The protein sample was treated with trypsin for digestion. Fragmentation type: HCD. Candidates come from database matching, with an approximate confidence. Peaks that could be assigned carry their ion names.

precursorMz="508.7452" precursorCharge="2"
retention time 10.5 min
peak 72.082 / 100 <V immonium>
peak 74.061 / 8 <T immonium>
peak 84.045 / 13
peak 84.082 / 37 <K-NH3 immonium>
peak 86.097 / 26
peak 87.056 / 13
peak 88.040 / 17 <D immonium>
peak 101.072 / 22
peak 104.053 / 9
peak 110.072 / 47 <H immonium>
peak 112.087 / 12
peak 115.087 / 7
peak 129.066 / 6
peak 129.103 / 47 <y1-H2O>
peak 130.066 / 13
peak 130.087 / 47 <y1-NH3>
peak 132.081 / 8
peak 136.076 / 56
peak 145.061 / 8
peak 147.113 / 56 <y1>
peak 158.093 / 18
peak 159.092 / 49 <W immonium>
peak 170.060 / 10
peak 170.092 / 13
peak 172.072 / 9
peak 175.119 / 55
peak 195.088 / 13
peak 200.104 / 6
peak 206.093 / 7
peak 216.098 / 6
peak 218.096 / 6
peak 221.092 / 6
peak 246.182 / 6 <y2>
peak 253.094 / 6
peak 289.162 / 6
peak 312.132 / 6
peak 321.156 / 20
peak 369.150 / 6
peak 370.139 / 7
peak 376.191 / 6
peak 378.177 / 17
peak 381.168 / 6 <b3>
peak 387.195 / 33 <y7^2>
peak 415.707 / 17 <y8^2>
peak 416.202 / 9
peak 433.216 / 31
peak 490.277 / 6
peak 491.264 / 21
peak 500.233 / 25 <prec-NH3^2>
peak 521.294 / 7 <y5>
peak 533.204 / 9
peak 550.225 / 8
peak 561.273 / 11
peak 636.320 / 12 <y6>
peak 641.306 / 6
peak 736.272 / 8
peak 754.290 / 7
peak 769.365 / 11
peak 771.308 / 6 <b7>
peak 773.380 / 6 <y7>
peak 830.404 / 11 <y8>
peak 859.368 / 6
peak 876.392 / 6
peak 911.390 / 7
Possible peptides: {"WGHDSTSVK": "99%"}
Modified residues: none
Chemical formula: C44H65N13O15
Theoretical neutral mass: 1015.4723 Da
Error: +3.5 ppm
Intensity explained: 49%
Backbone bonds with an ion: 6 of 8
Order not fixed by the main ion series: S5-S7